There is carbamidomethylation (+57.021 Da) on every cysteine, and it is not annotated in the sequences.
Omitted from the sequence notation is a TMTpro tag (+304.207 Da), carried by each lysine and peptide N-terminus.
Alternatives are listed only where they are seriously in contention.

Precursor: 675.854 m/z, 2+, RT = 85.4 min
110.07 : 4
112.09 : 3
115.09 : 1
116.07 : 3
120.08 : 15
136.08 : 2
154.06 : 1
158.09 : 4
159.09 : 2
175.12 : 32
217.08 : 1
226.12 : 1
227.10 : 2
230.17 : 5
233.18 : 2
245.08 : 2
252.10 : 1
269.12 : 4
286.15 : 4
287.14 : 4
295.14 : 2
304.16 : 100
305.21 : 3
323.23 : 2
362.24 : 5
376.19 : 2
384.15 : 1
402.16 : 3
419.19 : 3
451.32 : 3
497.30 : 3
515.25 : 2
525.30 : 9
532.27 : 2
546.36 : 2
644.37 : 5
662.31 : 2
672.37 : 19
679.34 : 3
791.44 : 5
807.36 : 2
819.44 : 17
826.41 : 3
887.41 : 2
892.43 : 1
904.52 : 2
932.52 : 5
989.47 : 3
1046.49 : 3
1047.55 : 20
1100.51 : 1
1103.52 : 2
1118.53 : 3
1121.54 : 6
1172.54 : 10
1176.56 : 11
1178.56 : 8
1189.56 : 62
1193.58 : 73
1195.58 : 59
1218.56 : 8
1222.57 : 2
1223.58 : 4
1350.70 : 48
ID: GYFFLDER 0.99
Modified residues: only the fixed ones
Explained intensity: 53%
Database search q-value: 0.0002
Order taken from the database: none
Ion assignments: 304.16 -> y2, 1350.70 -> p, 175.12 -> y1, 1047.55 -> b6, 672.37 -> b3, 819.44 -> b4, 120.08 -> immonium F, 525.30 -> b2, 932.52 -> b5, 362.24 -> b1, 791.44 -> a4, 644.37 -> a3, 287.14 -> y2-NH3, 158.09 -> y1-NH3, 286.15 -> y2-H2O, 305.21 -> whole tag, 112.09 -> immonium R-NH3, 402.16 -> y3-NH3, 989.47 -> y7, 826.41 -> y6, 419.19 -> y3, 679.34 -> y5, 497.30 -> a2, 532.27 -> y4, 245.08 -> int(DE), 136.08 -> immonium Y, 662.31 -> y5-NH3, 295.14 -> int(FF), 515.25 -> y4-NH3, 376.19 -> int(FLD), 904.52 -> a5, 217.08 -> int(DE-CO)

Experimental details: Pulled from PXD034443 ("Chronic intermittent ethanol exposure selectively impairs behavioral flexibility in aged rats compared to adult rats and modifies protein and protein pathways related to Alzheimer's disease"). In terms of species, the sample is from Rattus norvegicus. Experimental condition: material: hippocampus; time: young adult (8 weeks old at start); tmt mix: ethanol gavage and water gavage rats; fraction: 5. Proteolysis was carried out with trypsin. Data were collected on Q Exactive HF.